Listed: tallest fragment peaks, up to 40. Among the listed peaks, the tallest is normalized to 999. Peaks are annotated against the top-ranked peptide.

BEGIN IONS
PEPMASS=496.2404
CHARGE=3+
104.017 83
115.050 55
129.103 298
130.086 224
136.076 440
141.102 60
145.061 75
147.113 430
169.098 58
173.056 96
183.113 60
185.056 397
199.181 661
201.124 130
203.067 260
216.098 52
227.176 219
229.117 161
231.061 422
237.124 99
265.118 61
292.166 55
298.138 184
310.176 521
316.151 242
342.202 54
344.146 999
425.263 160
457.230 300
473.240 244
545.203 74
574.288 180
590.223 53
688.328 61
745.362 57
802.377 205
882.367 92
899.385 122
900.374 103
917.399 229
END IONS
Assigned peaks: 147.113 -> y1+, 310.176 -> y2+, 473.240 -> y3+, 237.124 -> y3++, 574.288 -> y4+, 688.328 -> y5+, 802.377 -> y7+, 917.399 -> y8+, 231.061 -> b2+, 344.146 -> b3+, 457.230 -> b4+, 129.103 -> y1-H2O+, 130.086 -> y1-NH3+, 292.166 -> y2-H2O+, 899.385 -> y8-H2O+, 900.374 -> y8-NH3+, 203.067 -> a2+, 316.151 -> a3+, 115.050 -> GG internal, 145.061 -> DG-CO internal, 173.056 -> DG internal, 199.181 -> IL-CO internal, 201.124 -> DI-CO internal, 216.098 -> NT internal, 227.176 -> IL internal, 229.117 -> DI internal, 265.118 -> TY internal, 342.202 -> DIL internal, 136.076 -> immonium Y
Peptide candidates:
  DDILIDGGNTYYK	secure, 99%
Modifications: none
Elemental formula: C66H99N15O24
Calculated mass: 1485.6987 Da
Matched intensity: 85%
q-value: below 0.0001
Order not fixed by the main ion series: none

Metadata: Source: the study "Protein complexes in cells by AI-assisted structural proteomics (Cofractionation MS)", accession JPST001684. Sample: Bacillus subtilis subsp. subtilis str. 168. Recorded for this sample: strain: 168. Protein cleavage by trypsin. Run on Q Exactive.